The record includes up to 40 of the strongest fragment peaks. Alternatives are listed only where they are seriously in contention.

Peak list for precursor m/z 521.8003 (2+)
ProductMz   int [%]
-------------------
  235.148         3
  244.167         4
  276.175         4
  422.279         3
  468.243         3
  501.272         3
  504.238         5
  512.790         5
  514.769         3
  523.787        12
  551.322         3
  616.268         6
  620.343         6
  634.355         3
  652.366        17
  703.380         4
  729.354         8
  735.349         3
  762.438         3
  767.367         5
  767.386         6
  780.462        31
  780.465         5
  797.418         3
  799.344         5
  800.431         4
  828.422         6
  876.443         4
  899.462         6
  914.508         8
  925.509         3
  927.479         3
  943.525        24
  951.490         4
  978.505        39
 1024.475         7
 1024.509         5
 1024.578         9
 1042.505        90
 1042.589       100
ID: VYKTEFKK
Confidence in the match: very strong
Other candidates: -
Mods: none; Monoisotopic mass: 1041.5859 Da; Error: +0.2 ppm; Matched intensity: 41%; Cleavages seen: 5 of 7; Protein's organism: Bos taurus; Neutral mass: 1041.586 Da; Residues the ladder does not order: F6-K8
Peaks accounted for: y3 at 422.279, prec-H2O++ at 512.790, y4 at 551.322, y5-H2O at 634.355, y5 at 652.366, y6 at 780.462, y7-H2O at 925.509, y7 at 943.525, prec at 1042.589

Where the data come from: Sampled organism(s): Bos taurus. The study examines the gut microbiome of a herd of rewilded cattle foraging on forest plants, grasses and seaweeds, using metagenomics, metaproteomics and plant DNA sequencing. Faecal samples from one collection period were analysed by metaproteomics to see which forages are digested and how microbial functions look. Proteins were subjected to digestion with trypsin. The instrument in this experiment was timsTOF Pro.